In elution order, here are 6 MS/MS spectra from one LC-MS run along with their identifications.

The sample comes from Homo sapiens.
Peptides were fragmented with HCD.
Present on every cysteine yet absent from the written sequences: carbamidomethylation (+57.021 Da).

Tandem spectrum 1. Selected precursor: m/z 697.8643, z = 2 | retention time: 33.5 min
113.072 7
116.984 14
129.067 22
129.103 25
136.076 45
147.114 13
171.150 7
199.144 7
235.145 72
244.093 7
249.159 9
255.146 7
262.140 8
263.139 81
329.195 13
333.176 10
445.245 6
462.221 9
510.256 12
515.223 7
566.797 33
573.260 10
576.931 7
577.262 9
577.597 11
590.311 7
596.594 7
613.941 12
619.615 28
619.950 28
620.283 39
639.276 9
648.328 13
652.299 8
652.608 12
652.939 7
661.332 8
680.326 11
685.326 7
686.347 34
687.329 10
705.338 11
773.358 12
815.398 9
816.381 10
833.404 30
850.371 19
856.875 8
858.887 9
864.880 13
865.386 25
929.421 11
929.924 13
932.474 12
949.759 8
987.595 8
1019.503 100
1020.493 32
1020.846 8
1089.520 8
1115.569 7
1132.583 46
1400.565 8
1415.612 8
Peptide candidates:
1) VYISVQDKEGEK, 99%
Share of listed intensity explained: 51%
Matched peaks:
1019.503	y9
263.139	b2
235.145	a2
1132.583	y10
136.076	Y immonium
566.797	y10^2+
833.404	y7
129.103	y1-18
648.328	y11^2+
147.114	y1
510.256	y9^2+
932.474	y8
705.338	y6
333.176	y3
816.381	y7-17
687.329	y6-18
815.398	y7-18
462.221	y4
590.311	y5
1115.569	y10-17
244.093	internal-QD
445.245	b4-18

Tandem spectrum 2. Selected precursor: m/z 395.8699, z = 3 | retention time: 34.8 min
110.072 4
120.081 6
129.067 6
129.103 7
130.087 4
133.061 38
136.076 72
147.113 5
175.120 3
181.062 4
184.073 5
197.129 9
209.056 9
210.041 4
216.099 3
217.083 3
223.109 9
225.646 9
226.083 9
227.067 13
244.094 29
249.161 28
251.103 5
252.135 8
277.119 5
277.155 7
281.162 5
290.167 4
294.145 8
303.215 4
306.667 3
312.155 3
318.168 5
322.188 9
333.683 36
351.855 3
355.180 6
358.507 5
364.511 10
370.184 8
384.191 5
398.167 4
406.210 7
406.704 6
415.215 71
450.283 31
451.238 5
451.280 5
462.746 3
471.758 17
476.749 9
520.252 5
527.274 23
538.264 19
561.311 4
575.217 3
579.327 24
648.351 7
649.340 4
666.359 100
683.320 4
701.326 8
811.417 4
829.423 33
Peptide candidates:
1) DQIYSEFRK, 99%
Share of listed intensity explained: 73%
Matched peaks:
666.359	y5
136.076	Y immonium
415.215	y6^2+
333.683	y5^2+
829.423	y6
450.283	y3
244.094	b2
249.161	internal-IY-28
579.327	y4
527.274	y8-17^2+
471.758	y7^2+
227.067	b2-17
225.646	y3^2+
223.109	internal-YS-28
226.083	b2-18
406.210	y6-18^2+
277.155	internal-IY
648.351	y5-18
129.103	y1-18
120.081	F immonium
406.704	y6-17^2+
281.162	y4-18^2+
251.103	internal-YS
277.119	internal-EF
147.113	y1
520.252	b8^2+
811.417	y6-18
290.167	y4^2+
303.215	y2
130.087	y1-17
561.311	y4-18
216.099	a2
217.083	internal-SE

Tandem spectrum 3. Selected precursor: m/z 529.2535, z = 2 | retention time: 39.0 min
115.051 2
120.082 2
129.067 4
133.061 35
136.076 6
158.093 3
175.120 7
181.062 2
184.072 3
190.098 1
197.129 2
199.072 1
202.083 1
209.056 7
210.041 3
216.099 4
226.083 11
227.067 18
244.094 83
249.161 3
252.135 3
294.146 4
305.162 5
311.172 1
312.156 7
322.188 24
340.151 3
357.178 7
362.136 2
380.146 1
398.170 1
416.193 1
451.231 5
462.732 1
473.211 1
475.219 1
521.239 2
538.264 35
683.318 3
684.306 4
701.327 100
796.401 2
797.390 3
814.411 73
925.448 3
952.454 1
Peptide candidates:
1) DQIYSEFR, 99%
Share of listed intensity explained: 82%
Matched peaks:
701.327	y5
244.094	b2
814.411	y6
538.264	y4
322.188	y2
227.067	b2-17
226.083	b2-18
357.178	b3
175.120	y1
136.076	Y immonium
305.162	y2-17
451.231	y3
216.099	a2
684.306	y5-17
683.318	y5-18
925.448	y7-17
158.093	y1-17
797.390	y6-17
340.151	b3-17
521.239	y4-17
362.136	internal-YSE-18
796.401	y6-18
120.082	F immonium
462.732	y7-18^2+
380.146	internal-YSE

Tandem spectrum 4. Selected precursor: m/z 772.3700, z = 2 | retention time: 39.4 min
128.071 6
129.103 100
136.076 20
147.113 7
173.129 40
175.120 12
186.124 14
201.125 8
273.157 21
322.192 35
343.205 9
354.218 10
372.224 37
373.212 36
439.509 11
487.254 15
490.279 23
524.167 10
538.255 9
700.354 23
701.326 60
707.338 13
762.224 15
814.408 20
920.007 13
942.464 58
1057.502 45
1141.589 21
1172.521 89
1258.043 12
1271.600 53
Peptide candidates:
1) [+43.0058]-TKVDDQIYSEFR, 90%
Share of listed intensity explained: 60%
Matched peaks:
1172.521	y9
701.326	y5
942.464	y7
1271.600	y10
1057.502	y8
372.224	b3
322.192	y2
700.354	y11^2+
273.157	b2
136.076	Y immonium
814.408	y6
487.254	b4
175.120	y1
354.218	b3-18
538.255	y4

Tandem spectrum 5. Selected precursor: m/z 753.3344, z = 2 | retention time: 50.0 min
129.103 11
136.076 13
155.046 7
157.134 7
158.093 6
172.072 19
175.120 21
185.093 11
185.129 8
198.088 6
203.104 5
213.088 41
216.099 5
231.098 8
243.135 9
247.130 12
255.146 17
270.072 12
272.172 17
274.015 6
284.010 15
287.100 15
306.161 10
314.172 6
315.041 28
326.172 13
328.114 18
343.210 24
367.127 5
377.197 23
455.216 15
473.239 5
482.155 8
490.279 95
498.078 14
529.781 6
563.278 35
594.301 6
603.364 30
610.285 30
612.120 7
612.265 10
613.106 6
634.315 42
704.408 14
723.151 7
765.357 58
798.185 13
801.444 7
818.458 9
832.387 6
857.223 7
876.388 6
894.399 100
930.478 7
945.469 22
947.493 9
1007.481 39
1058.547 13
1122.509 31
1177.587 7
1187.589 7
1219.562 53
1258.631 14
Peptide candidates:
1) GNDPDIEMAWAMR, 99%
Share of listed intensity explained: 56%
Matched peaks:
894.399	y7
765.357	y6
1219.562	y10
634.315	y5
213.088	internal-DP
1007.481	y8
563.278	y4
1122.509	y9
610.285	y10^2+
377.197	y3
175.120	y1
172.072	b2
328.114	internal-DPD
455.216	internal-PDIE
287.100	b3
326.172	internal-PDI
270.072	b3-17
185.093	internal-DP-28
306.161	y2
612.265	b6
243.135	internal-IE
482.155	b5-17
155.046	b2-17
876.388	y7-18
158.093	y1-17
367.127	b4-17

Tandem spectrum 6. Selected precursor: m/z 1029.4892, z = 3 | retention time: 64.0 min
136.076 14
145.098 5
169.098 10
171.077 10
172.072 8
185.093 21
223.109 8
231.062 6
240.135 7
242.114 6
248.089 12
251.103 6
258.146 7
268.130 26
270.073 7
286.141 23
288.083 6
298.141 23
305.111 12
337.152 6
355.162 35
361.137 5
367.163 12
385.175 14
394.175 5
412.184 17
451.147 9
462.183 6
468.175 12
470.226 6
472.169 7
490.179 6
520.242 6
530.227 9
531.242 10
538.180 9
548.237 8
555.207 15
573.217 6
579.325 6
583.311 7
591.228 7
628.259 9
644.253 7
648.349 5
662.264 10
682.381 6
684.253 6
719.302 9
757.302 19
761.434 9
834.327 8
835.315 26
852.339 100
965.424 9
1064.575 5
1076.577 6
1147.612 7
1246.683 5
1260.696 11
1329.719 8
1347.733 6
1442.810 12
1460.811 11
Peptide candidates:
1) [+42.0106]-AATSGTDEPVSGELVSVAHALSLPAESYGND, 90%
Share of listed intensity explained: 69%
Matched peaks:
852.339	y8
355.162	b4-18
268.130	b3-18
835.315	y8-17
286.141	b3
298.141	internal-PAE
185.093	b2
757.302	b8-18
412.184	b5-18
555.207	y5
385.175	internal-PAES
136.076	Y immonium
248.089	y2
468.175	y4
305.111	y3
169.098	internal-PA
531.242	b6
628.259	b7-18
451.147	y4-17
965.424	y9
538.180	y5-17
223.109	internal-SY-28
172.072	internal-GN
548.237	internal-PAESY
834.327	y8-18
258.146	a3
583.311	internal-PVSGEL
251.103	internal-SY
231.062	y2-17
288.083	y3-17
470.226	internal-PVSGE
684.253	y6
361.137	internal-SGTD